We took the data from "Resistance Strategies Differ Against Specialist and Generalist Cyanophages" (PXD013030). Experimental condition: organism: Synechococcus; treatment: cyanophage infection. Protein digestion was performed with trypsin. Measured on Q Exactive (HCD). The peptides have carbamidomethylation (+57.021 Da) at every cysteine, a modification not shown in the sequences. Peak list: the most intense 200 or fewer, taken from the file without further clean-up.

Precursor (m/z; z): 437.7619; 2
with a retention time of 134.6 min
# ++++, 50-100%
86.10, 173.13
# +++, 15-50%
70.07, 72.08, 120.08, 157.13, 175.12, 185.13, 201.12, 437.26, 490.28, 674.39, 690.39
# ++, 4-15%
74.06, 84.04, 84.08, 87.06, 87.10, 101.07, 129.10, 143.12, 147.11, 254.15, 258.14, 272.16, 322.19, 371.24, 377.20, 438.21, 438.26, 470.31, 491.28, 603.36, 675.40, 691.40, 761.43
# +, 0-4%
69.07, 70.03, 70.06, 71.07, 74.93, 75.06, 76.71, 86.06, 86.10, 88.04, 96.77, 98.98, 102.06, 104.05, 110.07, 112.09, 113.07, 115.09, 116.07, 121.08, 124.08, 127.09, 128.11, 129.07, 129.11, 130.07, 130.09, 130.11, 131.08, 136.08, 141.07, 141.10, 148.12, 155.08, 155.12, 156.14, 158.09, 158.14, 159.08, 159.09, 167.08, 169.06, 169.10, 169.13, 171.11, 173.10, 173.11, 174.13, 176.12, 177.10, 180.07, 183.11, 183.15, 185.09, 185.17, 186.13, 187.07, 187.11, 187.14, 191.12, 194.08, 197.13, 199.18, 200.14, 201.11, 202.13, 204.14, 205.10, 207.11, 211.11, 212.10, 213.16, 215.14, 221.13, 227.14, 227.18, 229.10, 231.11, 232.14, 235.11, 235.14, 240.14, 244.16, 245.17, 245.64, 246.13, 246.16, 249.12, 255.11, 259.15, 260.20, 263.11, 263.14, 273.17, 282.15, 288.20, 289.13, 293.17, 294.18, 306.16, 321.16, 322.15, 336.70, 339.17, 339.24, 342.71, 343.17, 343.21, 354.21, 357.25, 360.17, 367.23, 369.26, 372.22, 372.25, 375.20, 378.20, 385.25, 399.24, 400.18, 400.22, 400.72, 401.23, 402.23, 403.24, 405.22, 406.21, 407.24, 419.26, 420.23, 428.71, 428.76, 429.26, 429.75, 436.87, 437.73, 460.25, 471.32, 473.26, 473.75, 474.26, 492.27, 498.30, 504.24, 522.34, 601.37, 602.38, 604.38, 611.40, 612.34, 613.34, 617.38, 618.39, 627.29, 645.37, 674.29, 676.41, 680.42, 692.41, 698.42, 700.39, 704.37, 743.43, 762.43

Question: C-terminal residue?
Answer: R, arginine.

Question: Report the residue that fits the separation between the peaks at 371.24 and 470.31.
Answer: Observed 99.07, residue mass 99.07, matched to valine (V).

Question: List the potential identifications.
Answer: SLGFVPVR [0.98]

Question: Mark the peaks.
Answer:
175.12,y_1
371.24,y_3
470.31,y_4
674.39,y_6
201.12,b_2
258.14,b_3
158.09,y_1-NH3
354.21,y_3-NH3
183.11,b_2-H2O
240.14,b_3-H2O
173.13,a_2
143.12,internal-LG-CO
169.13,internal-VP-CO
171.11,internal-LG
197.13,internal-VP
70.07,imm P
72.08,imm V
86.10,imm L/I
112.09,imm R-NH3
120.08,imm F
129.11,imm R
71.07,imm P iso1
87.10,imm L/I iso1
121.08,imm F iso1
174.13,a_2 iso1
176.12,y_1 iso1
202.13,b_2 iso1
259.15,b_3 iso1
675.40,y_6 iso1

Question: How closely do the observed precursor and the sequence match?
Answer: Against the calculated m/z of 437.7609, the error is +2.3 ppm.

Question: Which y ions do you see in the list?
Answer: y1, y3, y4 and y6.

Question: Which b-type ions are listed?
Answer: b2 and b3.